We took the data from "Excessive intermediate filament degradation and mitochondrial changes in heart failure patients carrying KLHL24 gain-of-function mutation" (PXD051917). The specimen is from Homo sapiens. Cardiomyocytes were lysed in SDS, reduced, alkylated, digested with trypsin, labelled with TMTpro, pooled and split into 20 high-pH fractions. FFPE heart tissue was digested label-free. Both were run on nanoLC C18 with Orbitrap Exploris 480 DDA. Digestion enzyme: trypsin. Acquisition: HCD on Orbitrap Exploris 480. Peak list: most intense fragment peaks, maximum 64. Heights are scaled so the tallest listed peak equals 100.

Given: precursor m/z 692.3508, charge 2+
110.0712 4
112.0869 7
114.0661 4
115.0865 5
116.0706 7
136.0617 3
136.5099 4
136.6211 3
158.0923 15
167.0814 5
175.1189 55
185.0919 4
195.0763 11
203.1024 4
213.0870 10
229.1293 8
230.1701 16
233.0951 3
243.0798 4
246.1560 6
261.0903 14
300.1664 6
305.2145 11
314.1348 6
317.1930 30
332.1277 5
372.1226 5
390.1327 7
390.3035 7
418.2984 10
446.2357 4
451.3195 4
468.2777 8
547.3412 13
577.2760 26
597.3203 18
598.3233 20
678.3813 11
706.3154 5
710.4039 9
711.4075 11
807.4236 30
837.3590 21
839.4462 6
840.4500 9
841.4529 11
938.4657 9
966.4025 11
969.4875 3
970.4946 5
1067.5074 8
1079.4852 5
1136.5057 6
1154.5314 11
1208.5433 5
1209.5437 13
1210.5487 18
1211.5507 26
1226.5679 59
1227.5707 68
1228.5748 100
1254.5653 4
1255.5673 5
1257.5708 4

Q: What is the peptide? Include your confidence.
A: {"[+304.2071]-LEMEMEAAR": "confident"}

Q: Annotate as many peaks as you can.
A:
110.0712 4 n/a
112.0869 7 Imm-R-NH3
114.0661 4 n/a
115.0865 5 n/a
116.0706 7 n/a
136.0617 3 n/a
136.5099 4 n/a
136.6211 3 n/a
158.0923 15 y1-NH3
167.0814 5 n/a
175.1189 55 y1
185.0919 4 n/a
195.0763 11 n/a
203.1024 4 n/a
213.0870 10 n/a
229.1293 8 y2-NH3
230.1701 16 n/a
233.0951 3 n/a
243.0798 4 n/a
246.1560 6 y2
261.0903 14 n/a
300.1664 6 y3-NH3
305.2145 11 whole tag
314.1348 6 n/a
317.1930 30 y3
332.1277 5 MEA internal
372.1226 5 EME-H2O internal
390.1327 7 EME internal
390.3035 7 a1
418.2984 10 b1
446.2357 4 y4
451.3195 4 n/a
468.2777 8 n/a
547.3412 13 b2
577.2760 26 y5
597.3203 18 n/a
598.3233 20 n/a
678.3813 11 b3
706.3154 5 y6
710.4039 9 n/a
711.4075 11 n/a
807.4236 30 b4
837.3590 21 y7
839.4462 6 n/a
840.4500 9 n/a
841.4529 11 n/a
938.4657 9 b5
966.4025 11 y8
969.4875 3 n/a
970.4946 5 n/a
1067.5074 8 b6
1079.4852 5 n/a
1136.5057 6 n/a
1154.5314 11 n/a
1208.5433 5 n/a
1209.5437 13 n/a
1210.5487 18 n/a
1211.5507 26 n/a
1226.5679 59 n/a
1227.5707 68 n/a
1228.5748 100 n/a
1254.5653 4 n/a
1255.5673 5 n/a
1257.5708 4 n/a

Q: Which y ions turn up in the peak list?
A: y1, y2, y3, y4, y5, y6, y7 and y8.